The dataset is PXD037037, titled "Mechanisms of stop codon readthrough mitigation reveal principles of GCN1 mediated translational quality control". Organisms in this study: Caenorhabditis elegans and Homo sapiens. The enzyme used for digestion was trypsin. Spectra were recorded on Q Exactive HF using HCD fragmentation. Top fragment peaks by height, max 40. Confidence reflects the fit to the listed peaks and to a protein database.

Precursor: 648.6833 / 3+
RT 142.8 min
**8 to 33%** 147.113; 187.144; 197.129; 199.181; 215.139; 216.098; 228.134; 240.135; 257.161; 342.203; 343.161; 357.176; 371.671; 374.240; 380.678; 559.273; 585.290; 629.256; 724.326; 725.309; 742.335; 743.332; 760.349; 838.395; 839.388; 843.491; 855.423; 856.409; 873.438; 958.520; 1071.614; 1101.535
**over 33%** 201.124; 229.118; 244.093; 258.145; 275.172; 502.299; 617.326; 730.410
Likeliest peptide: ITENTNSLLDILDGAVQK
Reliability: 99%
Modifications: none
Molecular formula: C83H142N22O31
Precursor error: +3.6 ppm
Intensity explained: 86%
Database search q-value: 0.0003
From protein: Perilipin-1 homolog (plin-1, A8WHP8)
Stretches of unproven order: I1-T2, E3-T5, N6-S7, G14-A15
Identified fragments:
147.11,y1
275.17,y2
374.24,y3
502.30,y5
617.33,y6
730.41,y7
843.49,y8
958.52,y9
1071.61,y10
215.14,b2
559.27,b5
760.35,b7
873.44,b8
1101.54,b10
257.16,y2-H2O
258.15,y2-NH3
197.13,b2-H2O
742.34,b7-H2O
855.42,b8-H2O
856.41,b8-NH3
187.14,a2
201.12,internal SL
216.10,internal NT
228.13,internal VQ
229.12,internal LD
244.09,internal EN
342.20,internal LLD
343.16,internal DGAV
357.18,internal LDGA